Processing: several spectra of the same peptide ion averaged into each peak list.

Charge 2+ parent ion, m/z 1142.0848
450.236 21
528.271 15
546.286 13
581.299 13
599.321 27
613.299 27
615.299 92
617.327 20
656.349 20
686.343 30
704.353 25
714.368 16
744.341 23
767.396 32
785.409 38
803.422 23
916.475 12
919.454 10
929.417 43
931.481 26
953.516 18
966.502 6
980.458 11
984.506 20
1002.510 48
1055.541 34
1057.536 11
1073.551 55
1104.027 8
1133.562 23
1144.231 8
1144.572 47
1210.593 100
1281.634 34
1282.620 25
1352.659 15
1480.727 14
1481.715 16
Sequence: MLTVTASVQAAPAIGQMYFQR
Estimated probability: 99%
Modifications: none
Formula: C101H163N27O29S2
Theoretical neutral mass: 2282.1551 Da
Residues whose order the peaks leave open: M1-T5, P12-I14, G15-Q16, F19-R21
Interpreted peaks: 450.24 = y3; 528.27 = b5-H2O; 546.29 = b5; 599.32 = b6-H2O; 613.30 = y4; 617.33 = b6; 686.34 = b7-H2O; 704.35 = b7; 744.34 = y5; 785.41 = b8-H2O; 803.42 = b8; 929.42 = y7; 931.48 = b9; 984.51 = b10-H2O; 1002.51 = b10; 1055.54 = b11-H2O; 1073.55 = b11; 1133.56 = prec-NH3²⁺; 1210.59 = y10; 1281.63 = y11; 1282.62 = y11+i; 1352.66 = y12; 1480.73 = y13; 1481.72 = y13+i

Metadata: Source organism: Zea mays. Peptides were fragmented with CID.